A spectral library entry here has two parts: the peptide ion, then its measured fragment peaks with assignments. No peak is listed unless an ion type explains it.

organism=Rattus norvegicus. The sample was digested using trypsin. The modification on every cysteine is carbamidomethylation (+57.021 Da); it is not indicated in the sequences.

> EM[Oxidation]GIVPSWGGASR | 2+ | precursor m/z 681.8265
{102.055, 4} (a1)
{158.093, 3} (y1-NH3)
{159.092, 6} (W immonium)
{167.082, 8} (int PS-H2O)
{175.119, 9} (y1)
{185.093, 9} (int PS)
{205.064, 5} (int M[Oxidation]G)
{213.087, 8} (b2-CH4SO)
{259.075, 27} (b2-H2O)
{270.108, 3} (b3-CH4SO)
{277.085, 9} (b2)
{316.096, 39} (b3-H2O)
{318.149, 3} (int M[Oxidation]GI)
{334.107, 11} (b3)
{419.195, 6} (a4)
{429.181, 9} (b4-H2O)
{447.192, 5} (b4)
{447.232, 7} (y5)
{633.311, 6} (y6)
{720.345, 7} (y7)
{799.384, 6} (y8-H2O)
{800.370, 6} (y8-NH3)
{817.396, 100} (y8)
{916.464, 28} (y9)
{1086.571, 13} (y11)
Match confidence: very high

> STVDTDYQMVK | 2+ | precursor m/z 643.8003
{101.071, 17} (Q immonium)
{129.102, 23} (y1-H2O)
{130.086, 15} (y1-NH3)
{136.076, 35} (Y immonium)
{147.113, 45} (y1)
{161.092, 97} (a2)
{171.076, 72} (b2-H2O)
{187.108, 16} (int VD-CO)
{189.087, 100} (b2)
{199.072, 11} (int DT-H2O)
{215.102, 26} (int VD)
{217.082, 23} (int DT)
{246.181, 28} (y2)
{270.145, 32} (b3-H2O)
{292.129, 39} (int YQ)
{314.098, 14} (int DTD-H2O)
{332.109, 30} (int DTD)
{377.221, 28} (y3)
{407.155, 22} (int DYQ)
{488.254, 11} (y4-NH3)
{495.170, 20} (int DTDY)
{508.203, 12} (int TDYQ)
{668.343, 32} (y5)
{783.367, 18} (y6)
{884.417, 27} (y7)
{981.431, 13} (y8-H2O)
{999.445, 49} (y8)
{1098.509, 15} (y9)
Match confidence: very high

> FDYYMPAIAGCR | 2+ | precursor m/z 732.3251
{104.053, 6} (M immonium)
{120.081, 34} (F immonium)
{136.076, 100} (Y immonium)
{141.102, 4} (int PA-CO)
{169.097, 11} (int PA)
{175.119, 11} (y1)
{235.108, 9} (a2)
{263.103, 24} (b2)
{282.181, 10} (int PAI)
{299.139, 19} (int YY-CO)
{327.133, 7} (int YY)
{392.172, 4} (y3)
{426.166, 17} (b3)
{463.206, 7} (y4)
{576.291, 4} (y5)
{727.353, 6} (y7-NH3)
{744.381, 78} (y7)
{875.422, 25} (y8)
{1038.485, 12} (y9)
Match confidence: very high